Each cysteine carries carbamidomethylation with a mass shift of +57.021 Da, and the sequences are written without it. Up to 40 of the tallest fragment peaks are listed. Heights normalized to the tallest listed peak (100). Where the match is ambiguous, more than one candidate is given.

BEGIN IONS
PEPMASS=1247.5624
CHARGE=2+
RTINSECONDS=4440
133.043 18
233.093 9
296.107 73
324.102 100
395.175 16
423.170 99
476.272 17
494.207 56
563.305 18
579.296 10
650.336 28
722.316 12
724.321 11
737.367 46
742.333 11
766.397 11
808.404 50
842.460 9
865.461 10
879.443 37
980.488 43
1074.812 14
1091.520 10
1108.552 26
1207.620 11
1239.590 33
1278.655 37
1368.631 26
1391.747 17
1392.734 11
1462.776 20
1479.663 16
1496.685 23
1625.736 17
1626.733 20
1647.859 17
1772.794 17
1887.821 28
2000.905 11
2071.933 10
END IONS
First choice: CYVALDFEQEMQTAASSSSLEK (0.99)
Mods: only the fixed ones
Calculated monoisotopic mass: 2493.1040 Da
Matched intensity: 81%
Bonds covered: 17 of 21
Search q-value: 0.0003
Observed mass: 2493.110 Da
Cleavage: one end was not made by the enzyme
Marked peaks: a1+ = 133.043; a2+ = 296.107; b2+ = 324.102; a3+ = 395.175; b3+ = 423.170; y4+ = 476.272; b4+ = 494.207; y5+ = 563.305; y6+ = 650.336; b6+ = 722.316; y7+ = 737.367; y8+ = 808.404; y9+ = 879.443; y10+ = 980.488; y11-NH3+ = 1091.520; y11+ = 1108.552; y12+ = 1239.590; y13+ = 1368.631; y14-NH3+ = 1479.663; y14+ = 1496.685; y15+ = 1625.736; y15+ isotope = 1626.733; y16+ = 1772.794; y17+ = 1887.821; y18+ = 2000.905; y19+ = 2071.933

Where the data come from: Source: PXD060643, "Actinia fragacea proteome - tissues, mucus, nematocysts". The analysed material came from Actinia fragacea. The sample: extract: SDT buffer protein extract, trypsin digest. The protease here was trypsin. MS/MS on Q Exactive HF, fragmentation by HCD.